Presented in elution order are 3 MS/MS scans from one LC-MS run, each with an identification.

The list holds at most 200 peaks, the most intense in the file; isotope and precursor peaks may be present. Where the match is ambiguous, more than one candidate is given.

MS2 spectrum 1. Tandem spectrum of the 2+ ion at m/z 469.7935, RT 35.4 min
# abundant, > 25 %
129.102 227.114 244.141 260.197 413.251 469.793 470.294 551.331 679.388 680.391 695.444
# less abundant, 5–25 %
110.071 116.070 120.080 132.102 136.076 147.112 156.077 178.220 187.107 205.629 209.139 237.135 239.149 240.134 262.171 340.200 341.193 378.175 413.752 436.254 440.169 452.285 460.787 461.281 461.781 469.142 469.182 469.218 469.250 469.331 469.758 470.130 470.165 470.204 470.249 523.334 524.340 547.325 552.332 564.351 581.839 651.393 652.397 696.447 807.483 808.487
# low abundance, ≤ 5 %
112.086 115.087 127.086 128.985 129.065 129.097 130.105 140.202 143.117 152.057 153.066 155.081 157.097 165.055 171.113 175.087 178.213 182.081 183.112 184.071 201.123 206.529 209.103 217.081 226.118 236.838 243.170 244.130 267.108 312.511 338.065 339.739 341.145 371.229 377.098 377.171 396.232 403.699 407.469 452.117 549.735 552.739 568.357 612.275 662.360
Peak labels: 132.102 [y_1 +L], 260.197 [y_2 +K], 695.444 [y_6], 244.141 [b_2 +SR], 341.193 [b_3 +P], 551.331 [b_5 +PL], 679.388 [b_6 +Q], 340.200 [b_6++], 807.483 [b_7 +K], 243.170 [y_2-NH3], 371.229 [y_3-NH3], 227.114 [b_2-NH3], 662.360 [b_6-NH3], 523.334 [a_5], 651.393 [a_6], 460.787 [prec-H2O++], 461.281 [prec-NH3++], 469.793 [prec++], 436.254 [internal PPLQ], 564.351 [internal PPLQK], 112.086 [immonium R-NH3], 461.781 [prec-NH3++ 13C], 524.340 [a_5 13C], 552.332 [b_5 13C], 652.397 [a_6 13C], 680.391 [b_6 13C], 696.447 [y_6 13C], 808.487 [b_7 13C]
Peptide candidates:
  SRPPLQKL [99%]
PTMs: none | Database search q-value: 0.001 | Stretches of unproven order: S1-R2, P4-L5

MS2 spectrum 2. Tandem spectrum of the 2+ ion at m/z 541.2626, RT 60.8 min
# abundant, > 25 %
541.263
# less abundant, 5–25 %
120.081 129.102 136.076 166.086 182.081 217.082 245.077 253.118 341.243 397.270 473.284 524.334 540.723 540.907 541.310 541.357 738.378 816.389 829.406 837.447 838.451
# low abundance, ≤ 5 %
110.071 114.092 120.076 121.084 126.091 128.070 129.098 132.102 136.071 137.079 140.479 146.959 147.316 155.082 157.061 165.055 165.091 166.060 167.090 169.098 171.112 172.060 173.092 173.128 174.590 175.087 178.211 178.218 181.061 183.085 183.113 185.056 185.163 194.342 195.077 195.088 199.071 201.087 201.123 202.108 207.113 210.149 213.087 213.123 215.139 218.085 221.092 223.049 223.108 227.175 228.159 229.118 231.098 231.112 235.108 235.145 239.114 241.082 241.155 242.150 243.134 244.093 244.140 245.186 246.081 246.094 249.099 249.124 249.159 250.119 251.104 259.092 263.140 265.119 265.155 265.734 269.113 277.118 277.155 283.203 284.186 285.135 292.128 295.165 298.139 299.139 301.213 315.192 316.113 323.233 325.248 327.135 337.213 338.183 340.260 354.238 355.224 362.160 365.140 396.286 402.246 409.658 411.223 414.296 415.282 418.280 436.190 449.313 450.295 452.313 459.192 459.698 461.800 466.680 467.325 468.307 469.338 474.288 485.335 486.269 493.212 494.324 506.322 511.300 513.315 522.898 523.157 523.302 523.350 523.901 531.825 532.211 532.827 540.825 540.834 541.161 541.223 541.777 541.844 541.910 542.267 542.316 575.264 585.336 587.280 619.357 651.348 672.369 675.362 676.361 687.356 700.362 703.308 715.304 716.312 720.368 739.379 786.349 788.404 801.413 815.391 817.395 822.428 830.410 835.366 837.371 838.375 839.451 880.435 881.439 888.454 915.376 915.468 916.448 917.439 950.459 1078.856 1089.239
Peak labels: 166.086 [y_1 +F], 253.118 [y_2 +S], 651.348 [y_5 +RLE], 738.378 [y_6 +S], 837.447 [y_7 +V], 245.077 [b_2 +DE], 587.280 [b_5 +VSR], 700.362 [b_6 +L], 829.406 [b_7 +E], 235.108 [y_2-H2O], 720.368 [y_6-H2O], 285.135 [b_5-H2O++], 217.082 [a_2], 672.369 [a_6], 801.413 [a_7], 541.263 [prec++], 486.269 [internal SRLE], 120.081 [immonium F], 121.084 [immonium F 13C], 167.090 [y_1 13C], 218.085 [a_2 13C], 246.081 [b_2 13C], 739.379 [y_6 13C], 830.410 [b_7 13C], 838.451 [y_7 13C], 839.451 [y_7 13C2]
Peptide candidates:
  DEVSRLESF [99%]
PTMs: none | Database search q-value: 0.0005 | Stretches of unproven order: D1-E2

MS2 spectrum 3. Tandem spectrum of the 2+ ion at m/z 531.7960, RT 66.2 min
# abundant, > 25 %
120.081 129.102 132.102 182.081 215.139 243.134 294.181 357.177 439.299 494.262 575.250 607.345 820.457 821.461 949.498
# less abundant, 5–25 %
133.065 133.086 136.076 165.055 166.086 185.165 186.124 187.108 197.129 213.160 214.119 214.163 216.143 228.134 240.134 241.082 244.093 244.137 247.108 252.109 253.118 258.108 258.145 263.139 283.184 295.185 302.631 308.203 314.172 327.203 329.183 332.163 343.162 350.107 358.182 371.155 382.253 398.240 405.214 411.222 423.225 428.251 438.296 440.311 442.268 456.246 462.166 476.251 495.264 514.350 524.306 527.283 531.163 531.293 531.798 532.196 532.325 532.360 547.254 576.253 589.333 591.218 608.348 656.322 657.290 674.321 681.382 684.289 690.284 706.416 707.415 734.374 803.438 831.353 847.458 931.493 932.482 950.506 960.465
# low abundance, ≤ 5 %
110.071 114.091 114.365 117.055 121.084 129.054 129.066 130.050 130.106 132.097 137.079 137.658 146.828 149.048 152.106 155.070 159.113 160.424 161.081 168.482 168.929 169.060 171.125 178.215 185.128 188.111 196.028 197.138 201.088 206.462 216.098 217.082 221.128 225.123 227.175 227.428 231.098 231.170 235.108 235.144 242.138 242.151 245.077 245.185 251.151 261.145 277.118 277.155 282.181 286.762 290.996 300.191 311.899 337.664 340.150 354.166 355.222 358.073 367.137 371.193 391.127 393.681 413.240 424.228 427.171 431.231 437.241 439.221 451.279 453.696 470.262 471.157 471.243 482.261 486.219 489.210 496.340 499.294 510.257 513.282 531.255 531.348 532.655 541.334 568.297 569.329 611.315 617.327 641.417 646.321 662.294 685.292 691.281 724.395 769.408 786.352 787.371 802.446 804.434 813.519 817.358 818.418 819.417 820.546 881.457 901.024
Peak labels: 166.086 [y_1 +F], 294.181 [y_2 +K], 423.225 [y_3 +E], 494.262 [y_4 +A], 607.345 [y_5 +L], 706.416 [y_6 +V], 820.457 [y_7 +N], 949.498 [y_8 +E], 243.134 [b_2 +LE], 357.177 [b_3 +N], 456.246 [b_4 +V], 569.329 [b_5 +L], 769.408 [b_7 +AE], 277.155 [y_2-NH3], 405.214 [y_3-H2O], 476.251 [y_4-H2O], 589.333 [y_5-H2O], 802.446 [y_7-H2O], 803.438 [y_7-NH3], 931.493 [y_8-H2O], 225.123 [b_2-H2O], 340.150 [b_3-NH3], 439.221 [b_4-NH3], 215.139 [a_2], 329.183 [a_3], 428.251 [a_4], 541.334 [a_5], 531.798 [prec++], 185.128 [internal LA], 185.165 [internal VL-CO], 186.124 [internal NV-CO], 201.088 [internal AE], 213.160 [internal VL], 214.119 [internal NV], 216.098 [internal EN-CO], 240.134 [internal EK-H2O], 244.093 [internal EN], 258.145 [internal EK], 314.172 [internal LAE], 327.203 [internal NVL], 343.162 [internal ENV], 398.240 [internal NVLA], 413.240 [internal VLAE], 442.268 [internal LAEK], 120.081 [immonium F], 121.084 [immonium F 13C], 216.143 [a_2 13C], 244.137 [b_2 13C], 295.185 [y_2 13C], 358.182 [b_3 13C], 424.228 [y_3 13C], 495.264 [y_4 13C], 608.348 [y_5 13C], 707.415 [y_6 13C], 804.434 [y_7-NH3 13C], 821.461 [y_7 13C], 950.506 [y_8 13C]
Peptide candidates:
  LENVLAEKF [99%]
PTMs: none | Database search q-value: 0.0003 | Stretches of unproven order: none

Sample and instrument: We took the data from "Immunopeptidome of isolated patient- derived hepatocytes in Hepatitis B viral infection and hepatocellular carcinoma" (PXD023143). The sample under study is from Homo sapiens. Sample details: extract: HLA-I bound peptides (immunoprecipitation). The samples were not digested with a protease. Which instrument and fragmentation? Orbitrap Fusion Lumos and HCD.